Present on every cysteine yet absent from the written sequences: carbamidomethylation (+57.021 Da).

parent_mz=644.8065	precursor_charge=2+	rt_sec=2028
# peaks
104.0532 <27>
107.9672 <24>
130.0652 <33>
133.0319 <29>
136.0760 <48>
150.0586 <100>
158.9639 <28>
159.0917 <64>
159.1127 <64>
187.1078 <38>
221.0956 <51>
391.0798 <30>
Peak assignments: {"y1": 150.0586, "y2": 221.0956, "b2": 187.1078, "a2": 159.1127, "immonium M": 104.0532, "immonium Y": 136.0760, "immonium W": 159.0917}
Best match: SVAQGYYWLAM
Est. probability: 0.70
Precursor neutral mass: 1287.598 Da

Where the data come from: Protease for the digest: trypsin. Instrument = Q Exactive.